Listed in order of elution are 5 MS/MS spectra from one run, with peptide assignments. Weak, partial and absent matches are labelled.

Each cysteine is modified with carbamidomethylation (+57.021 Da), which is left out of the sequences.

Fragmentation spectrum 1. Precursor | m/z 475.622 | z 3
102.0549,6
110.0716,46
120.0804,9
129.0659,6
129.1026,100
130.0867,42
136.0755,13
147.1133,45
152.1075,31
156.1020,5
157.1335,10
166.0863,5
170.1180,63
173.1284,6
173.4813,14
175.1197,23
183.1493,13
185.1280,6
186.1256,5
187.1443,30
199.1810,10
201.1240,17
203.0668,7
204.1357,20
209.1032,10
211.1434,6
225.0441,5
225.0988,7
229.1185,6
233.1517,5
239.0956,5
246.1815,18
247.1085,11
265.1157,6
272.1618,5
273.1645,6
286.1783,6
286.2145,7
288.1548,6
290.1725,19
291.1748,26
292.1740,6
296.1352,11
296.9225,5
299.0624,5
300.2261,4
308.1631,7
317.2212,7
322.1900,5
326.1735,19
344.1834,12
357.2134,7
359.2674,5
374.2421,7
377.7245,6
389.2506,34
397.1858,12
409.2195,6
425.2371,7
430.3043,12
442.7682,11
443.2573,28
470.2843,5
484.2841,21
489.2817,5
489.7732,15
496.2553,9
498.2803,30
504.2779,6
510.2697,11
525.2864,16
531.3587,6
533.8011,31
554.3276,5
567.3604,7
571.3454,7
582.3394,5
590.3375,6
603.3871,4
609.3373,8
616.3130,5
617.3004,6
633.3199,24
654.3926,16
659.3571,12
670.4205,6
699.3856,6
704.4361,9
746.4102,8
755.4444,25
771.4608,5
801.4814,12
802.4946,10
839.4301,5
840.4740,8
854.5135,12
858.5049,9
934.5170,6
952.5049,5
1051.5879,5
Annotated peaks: 147.1133 (y1 +K); 246.1815 (y2 +V); 359.2674 (y3 +I); 430.3043 (y4 +A); 567.3604 (y5 +H); 654.3926 (y6 +S); 755.4444 (y7 +T); 854.5135 (y8 +V); 357.2134 (b3 +KVE); 571.3454 (b4 +K(hib)); 286.1783 (b4 2+); 670.4205 (b5 +V); 771.4608 (b6 +T); 858.5049 (b7 +S); 498.2803 (b8 2+ +H); 533.8011 (b9 2+ +A); 590.3375 (b10 2+ +I); 129.1026 (y1-H2O); 130.0867 (y1-NH3); 211.1434 (b2-NH3); 554.3276 (b4-NH3); 377.7245 (b6-NH3 2+); 840.4740 (b7-H2O); 489.2817 (b8-H2O 2+); 489.7732 (b8-NH3 2+); 525.2864 (b9-NH3 2+); 288.1548 (internal VTS); 296.1352 (internal SHA); 322.1900 (internal HAI); 397.1858 (internal TSHA); 409.2195 (internal SHAI); 102.0549 (imm. E); 110.0716 (imm. H)
Best hit: KVEK(hib)VTSHAIVK (65%); alternatively K(hib)VEKVTSHAIVK (20%)
Too few site-determining ions to place the modification firmly.
Species: Mus musculus

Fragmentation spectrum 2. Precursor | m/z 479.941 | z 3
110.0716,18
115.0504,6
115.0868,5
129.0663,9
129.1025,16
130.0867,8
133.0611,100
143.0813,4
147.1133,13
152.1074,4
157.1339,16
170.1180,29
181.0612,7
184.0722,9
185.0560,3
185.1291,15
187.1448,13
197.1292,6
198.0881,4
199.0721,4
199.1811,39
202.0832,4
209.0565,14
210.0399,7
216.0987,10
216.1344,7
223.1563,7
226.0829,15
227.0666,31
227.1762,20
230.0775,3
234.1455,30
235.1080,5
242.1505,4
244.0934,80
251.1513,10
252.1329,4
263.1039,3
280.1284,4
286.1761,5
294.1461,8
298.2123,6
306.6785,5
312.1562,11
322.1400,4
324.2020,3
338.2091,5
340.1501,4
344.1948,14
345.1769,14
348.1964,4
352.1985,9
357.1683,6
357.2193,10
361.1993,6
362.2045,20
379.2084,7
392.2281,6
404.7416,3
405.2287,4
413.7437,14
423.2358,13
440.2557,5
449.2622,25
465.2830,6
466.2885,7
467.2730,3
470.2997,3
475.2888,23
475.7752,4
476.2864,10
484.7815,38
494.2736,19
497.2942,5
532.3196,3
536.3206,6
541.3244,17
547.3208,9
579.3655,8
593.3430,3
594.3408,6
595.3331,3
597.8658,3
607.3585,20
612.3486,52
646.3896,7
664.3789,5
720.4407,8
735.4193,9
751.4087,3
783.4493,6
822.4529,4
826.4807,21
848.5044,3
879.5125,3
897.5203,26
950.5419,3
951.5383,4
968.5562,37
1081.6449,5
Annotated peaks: 147.1133 (y1 +K); 234.1455 (y2 +S); 362.2045 (y3 +Q); 475.2888 (y4 +I); 612.3486 (y5 +H); 306.6785 (y5 2+); 897.5203 (y7 +AK(hib)); 449.2622 (y7 2+); 968.5562 (y8 +A); 484.7815 (y8 2+); 1081.6449 (y9 +L); 541.3244 (y9 2+); 597.8658 (y10 2+ +L); 244.0934 (b2 +DQ); 129.1025 (y1-H2O); 130.0867 (y1-NH3); 216.1344 (y2-H2O); 344.1948 (y3-H2O); 345.1769 (y3-NH3); 594.3408 (y5-H2O); 404.7416 (y6-H2O 2+); 879.5125 (y7-H2O); 440.2557 (y7-H2O 2+); 950.5419 (y8-H2O); 951.5383 (y8-NH3); 475.7752 (y8-H2O 2+); 532.3196 (y9-H2O 2+); 226.0829 (b2-H2O); 227.0666 (b2-NH3); 340.1501 (b3-NH3); 405.2287 (b7-NH3 2+); 216.0987 (a2); 115.0868 (internal AA-CO); 143.0813 (internal AA); 157.1339 (internal LA-CO); 185.1291 (internal LA); 199.1811 (internal LL-CO); 223.1563 (internal HI-CO); 227.1762 (internal LL); 242.1505 (internal QL); 251.1513 (internal HI); 286.1761 (internal AK(hib)); 298.2123 (internal LLA); 324.2020 (internal K(hib)H-CO); 352.1985 (internal K(hib)H); 379.2084 (internal HIQ); 423.2358 (internal AK(hib)H); 465.2830 (internal K(hib)HI); 470.2997 (internal LAAK(hib)); 494.2736 (internal AAK(hib)H); 536.3206 (internal AK(hib)HI); 593.3430 (internal K(hib)HIQ); 110.0716 (imm. H)
Best hit: DQLLAAK(hib)HIQSK (90%)
Formula: C63H108N18O20
Monoisotopic mass: 1436.7987 Da
Explained intensity: 63%
Species: Mus musculus
Residues the ladder does not order: D1-Q2, A6-K7

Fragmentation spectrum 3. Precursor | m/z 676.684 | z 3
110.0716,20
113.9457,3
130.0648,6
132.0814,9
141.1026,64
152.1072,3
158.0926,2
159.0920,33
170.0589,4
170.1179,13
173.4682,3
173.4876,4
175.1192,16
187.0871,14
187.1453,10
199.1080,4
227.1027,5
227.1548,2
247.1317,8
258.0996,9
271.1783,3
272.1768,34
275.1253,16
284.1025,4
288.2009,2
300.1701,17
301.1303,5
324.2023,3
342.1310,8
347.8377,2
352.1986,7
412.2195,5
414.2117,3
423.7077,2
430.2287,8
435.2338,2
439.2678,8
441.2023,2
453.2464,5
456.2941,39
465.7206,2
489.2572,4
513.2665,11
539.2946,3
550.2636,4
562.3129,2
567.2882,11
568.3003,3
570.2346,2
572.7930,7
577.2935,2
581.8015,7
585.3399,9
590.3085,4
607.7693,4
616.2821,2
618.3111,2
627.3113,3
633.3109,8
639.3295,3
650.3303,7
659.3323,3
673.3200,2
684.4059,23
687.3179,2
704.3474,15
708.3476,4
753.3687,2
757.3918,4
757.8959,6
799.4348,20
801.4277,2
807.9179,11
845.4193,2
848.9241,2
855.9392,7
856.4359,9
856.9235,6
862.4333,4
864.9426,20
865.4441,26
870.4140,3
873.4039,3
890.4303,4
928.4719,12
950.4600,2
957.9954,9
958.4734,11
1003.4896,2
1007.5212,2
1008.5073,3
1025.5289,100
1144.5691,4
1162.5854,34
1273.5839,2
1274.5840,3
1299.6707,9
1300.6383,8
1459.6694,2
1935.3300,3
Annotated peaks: 175.1192 (y1 +R); 288.2009 (y2 +L); 456.2941 (y4 +PA); 585.3399 (y5 +E); 684.4059 (y6 +V); 799.4348 (y7 +D); 928.4719 (y8 +E); 1025.5289 (y9 +P); 513.2665 (y9 2+); 1162.5854 (y10 +H); 581.8015 (y10 2+); 650.3303 (y11 2+ +H); 757.3918 (y12 2+ +K(hib)); 807.9179 (y13 2+ +T); 864.9426 (y14 2+ +N); 957.9954 (y15 2+ +W); 300.1701 (b2 +LW); 414.2117 (b3 +N); 158.0926 (y1-NH3); 271.1783 (y2-NH3); 439.2678 (y4-NH3); 568.3003 (y5-NH3); 1007.5212 (y9-H2O); 1008.5073 (y9-NH3); 1144.5691 (y10-H2O); 572.7930 (y10-H2O 2+); 855.9392 (y14-H2O 2+); 856.4359 (y14-NH3 2+); 272.1768 (a2); 199.1080 (internal PE-CO); 227.1027 (internal PE); 247.1317 (internal HH-CO); 275.1253 (internal HH); 301.1303 (internal WN); 324.2023 (internal K(hib)H-CO); 342.1310 (internal PED); 352.1986 (internal K(hib)H); 412.2195 (internal NTK(hib)-H2O); 430.2287 (internal NTK(hib)); 435.2338 (internal TK(hib)H-H2O); 441.2023 (internal PEDV); 453.2464 (internal TK(hib)H); 489.2572 (internal K(hib)HH); 567.2882 (internal NTK(hib)H); 590.3085 (internal TK(hib)HH); 110.0716 (imm. H); 159.0920 (imm. W); 757.8959 (y12 2+ isotope); 865.4441 (y14 2+ isotope)
Best hit: LWNTK(hib)HHPEDVEPALR (90%)
Formula: C91H138N26O27
Monoisotopic mass: 2027.0225 Da
Explained intensity: 68%
Residues the ladder does not order: P13-A14

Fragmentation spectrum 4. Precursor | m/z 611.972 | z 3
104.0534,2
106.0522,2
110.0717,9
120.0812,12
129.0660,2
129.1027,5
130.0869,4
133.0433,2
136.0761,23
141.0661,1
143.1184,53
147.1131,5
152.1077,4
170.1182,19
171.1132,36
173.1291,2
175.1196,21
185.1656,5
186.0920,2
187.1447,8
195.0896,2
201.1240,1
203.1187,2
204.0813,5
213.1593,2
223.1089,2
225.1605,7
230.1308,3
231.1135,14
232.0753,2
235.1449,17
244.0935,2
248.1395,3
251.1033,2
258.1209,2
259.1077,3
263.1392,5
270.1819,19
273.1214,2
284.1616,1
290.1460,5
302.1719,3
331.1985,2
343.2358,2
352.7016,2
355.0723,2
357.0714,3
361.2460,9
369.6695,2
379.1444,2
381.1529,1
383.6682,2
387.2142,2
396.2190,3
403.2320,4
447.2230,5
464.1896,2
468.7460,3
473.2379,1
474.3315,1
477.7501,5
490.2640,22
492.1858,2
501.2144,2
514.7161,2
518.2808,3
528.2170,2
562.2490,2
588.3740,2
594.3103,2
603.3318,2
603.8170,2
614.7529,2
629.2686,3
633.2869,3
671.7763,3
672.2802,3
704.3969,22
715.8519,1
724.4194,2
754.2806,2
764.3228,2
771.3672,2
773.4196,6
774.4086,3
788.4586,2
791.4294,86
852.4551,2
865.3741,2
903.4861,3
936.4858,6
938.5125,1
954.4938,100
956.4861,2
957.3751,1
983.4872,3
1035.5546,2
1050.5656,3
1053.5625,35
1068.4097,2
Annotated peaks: 147.1131 (y1 +K); 361.2460 (y2 +K(hib)); 474.3315 (y3 +I); 588.3740 (y4 +N); 788.4586 (y6 +AE); 903.4861 (y7 +D); 1050.5656 (y8 +F); 594.3103 (y9 2+ +H); 715.8519 (y12 2+ +DAG); 129.1027 (y1-H2O); 130.0869 (y1-NH3); 343.2358 (y2-H2O); 771.3672 (y13-NH3 2+); 258.1209 (b2-H2O); 259.1077 (b2-NH3); 501.2144 (b4-H2O); 629.2686 (b6-H2O); 383.6682 (b7-H2O 2+); 514.7161 (b9-H2O 2+); 614.7529 (b11-H2O 2+); 671.7763 (b12-H2O 2+); 672.2802 (b12-NH3 2+); 248.1395 (a2); 110.0717 (imm. H); 120.0812 (imm. F)
Best hit: QFQDAGHFDAENIK(hib)K (40%)

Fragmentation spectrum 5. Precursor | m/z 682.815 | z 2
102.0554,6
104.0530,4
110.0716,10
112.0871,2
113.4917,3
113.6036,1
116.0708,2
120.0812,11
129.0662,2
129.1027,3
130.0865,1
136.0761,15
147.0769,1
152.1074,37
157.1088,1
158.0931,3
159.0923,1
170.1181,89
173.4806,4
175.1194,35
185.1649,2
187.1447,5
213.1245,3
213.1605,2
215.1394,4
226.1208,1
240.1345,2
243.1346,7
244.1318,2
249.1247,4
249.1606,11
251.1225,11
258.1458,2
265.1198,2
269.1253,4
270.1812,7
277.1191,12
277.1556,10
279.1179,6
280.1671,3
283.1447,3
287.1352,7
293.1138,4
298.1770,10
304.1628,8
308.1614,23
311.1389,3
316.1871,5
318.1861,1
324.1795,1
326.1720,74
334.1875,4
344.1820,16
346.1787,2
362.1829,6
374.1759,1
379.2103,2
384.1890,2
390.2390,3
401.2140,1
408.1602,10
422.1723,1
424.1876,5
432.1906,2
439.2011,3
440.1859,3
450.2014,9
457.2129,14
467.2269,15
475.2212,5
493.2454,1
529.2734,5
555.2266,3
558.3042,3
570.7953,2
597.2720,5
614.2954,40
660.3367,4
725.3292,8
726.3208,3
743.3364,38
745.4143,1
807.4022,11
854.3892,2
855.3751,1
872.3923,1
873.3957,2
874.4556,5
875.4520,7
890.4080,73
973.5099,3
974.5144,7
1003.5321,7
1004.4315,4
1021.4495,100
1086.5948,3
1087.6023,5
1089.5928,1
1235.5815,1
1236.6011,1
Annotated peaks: 175.1194 (y1 +R); 304.1628 (y2 +E); 467.2269 (y3 +Y); 614.2954 (y4 +F); 743.3364 (y5 +E); 890.4080 (y6 +F); 1021.4495 (y7 +M); 1235.5815 (y8 +K(hib)); 344.1820 (b2 +EK(hib)); 475.2212 (b3 +M); 157.1088 (y1-H2O); 158.0931 (y1-NH3); 287.1352 (y2-NH3); 450.2014 (y3-NH3); 597.2720 (y4-NH3); 725.3292 (y5-H2O); 872.3923 (y6-H2O); 1004.4315 (y7-NH3); 326.1720 (b2-H2O); 457.2129 (b3-H2O); 102.0554 (a1); 316.1871 (a2); 249.1247 (internal FE-CO); 251.1225 (internal MF-CO); 265.1198 (internal YE-CO); 277.1191 (internal FE); 279.1179 (internal MF); 283.1447 (internal FY-CO); 293.1138 (internal YE); 311.1389 (internal FY); 318.1861 (internal K(hib)M-CO); 346.1787 (internal K(hib)M); 408.1602 (internal MFE); 422.1723 (internal EFY-H2O); 424.1876 (internal FEF); 440.1859 (internal EFY); 555.2266 (internal MFEF); 104.0530 (imm. M); 112.0871 (imm. R-NH3); 120.0812 (imm. F); 136.0761 (imm. Y)
Best hit: EK(hib)MFEFYER (90%)
Formula: C63H89N13O19S
Monoisotopic mass: 1363.6118 Da
Explained intensity: 62%
Species: Mus musculus
Residues the ladder does not order: none

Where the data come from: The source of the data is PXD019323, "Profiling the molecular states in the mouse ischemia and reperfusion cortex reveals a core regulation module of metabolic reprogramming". The sample under study is from Mus musculus. Peptides were generated by digestion with trypsin. Acquisition details: instrument Q Exactive Plus, fragmentation HCD.